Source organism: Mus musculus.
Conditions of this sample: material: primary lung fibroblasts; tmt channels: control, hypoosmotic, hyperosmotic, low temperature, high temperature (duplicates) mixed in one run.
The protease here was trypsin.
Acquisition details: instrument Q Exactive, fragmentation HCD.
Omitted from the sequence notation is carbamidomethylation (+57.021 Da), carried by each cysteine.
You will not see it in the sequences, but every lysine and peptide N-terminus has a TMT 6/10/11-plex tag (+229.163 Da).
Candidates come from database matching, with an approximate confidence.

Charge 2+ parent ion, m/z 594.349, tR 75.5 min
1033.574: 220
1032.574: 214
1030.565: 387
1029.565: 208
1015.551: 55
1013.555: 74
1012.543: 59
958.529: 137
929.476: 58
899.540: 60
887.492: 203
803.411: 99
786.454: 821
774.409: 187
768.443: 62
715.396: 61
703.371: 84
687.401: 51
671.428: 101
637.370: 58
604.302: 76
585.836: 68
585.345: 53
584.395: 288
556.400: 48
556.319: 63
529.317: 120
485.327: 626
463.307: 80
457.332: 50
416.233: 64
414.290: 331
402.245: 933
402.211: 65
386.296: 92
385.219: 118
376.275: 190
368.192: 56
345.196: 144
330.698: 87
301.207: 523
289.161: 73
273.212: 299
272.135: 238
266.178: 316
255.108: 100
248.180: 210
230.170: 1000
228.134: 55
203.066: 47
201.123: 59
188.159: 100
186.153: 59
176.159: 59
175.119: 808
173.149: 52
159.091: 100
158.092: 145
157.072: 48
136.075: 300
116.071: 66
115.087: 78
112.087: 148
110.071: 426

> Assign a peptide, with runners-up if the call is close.
ALAVSDLNR
Posterior probability: 99%

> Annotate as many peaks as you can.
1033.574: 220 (unknown)
1032.574: 214 (unknown)
1030.565: 387 (unknown)
1029.565: 208 (unknown)
1015.551: 55 (unknown)
1013.555: 74 (unknown)
1012.543: 59 (unknown)
958.529: 137 (unknown)
929.476: 58 (unknown)
899.540: 60 (b7)
887.492: 203 (y8)
803.411: 99 (unknown)
786.454: 821 (b6)
774.409: 187 (y7)
768.443: 62 (b6-H2O)
715.396: 61 (unknown)
703.371: 84 (y6)
687.401: 51 (unknown)
671.428: 101 (b5)
637.370: 58 (unknown)
604.302: 76 (y5)
585.836: 68 (parent-NH3++)
585.345: 53 (parent-H2O++)
584.395: 288 (b4)
556.400: 48 (a4)
556.319: 63 (unknown)
529.317: 120 (unknown)
485.327: 626 (b3)
463.307: 80 (unknown)
457.332: 50 (a3)
416.233: 64 (unknown)
414.290: 331 (b2)
402.245: 933 (y3)
402.211: 65 (unknown)
386.296: 92 (a2)
385.219: 118 (y3-NH3)
376.275: 190 (unknown)
368.192: 56 (unknown)
345.196: 144 (unknown)
330.698: 87 (unknown)
301.207: 523 (b1)
289.161: 73 (y2)
273.212: 299 (a1)
272.135: 238 (y2-NH3)
266.178: 316 (unknown)
255.108: 100 (unknown)
248.180: 210 (unknown)
230.170: 1000 (intact tag)
228.134: 55 (int LN)
203.066: 47 (int SD)
201.123: 59 (unknown)
188.159: 100 (unknown)
186.153: 59 (unknown)
176.159: 59 (unknown)
175.119: 808 (y1)
173.149: 52 (unknown)
159.091: 100 (unknown)
158.092: 145 (y1-NH3)
157.072: 48 (unknown)
136.075: 300 (unknown)
116.071: 66 (unknown)
115.087: 78 (unknown)
112.087: 148 (imm. R-NH3)
110.071: 426 (unknown)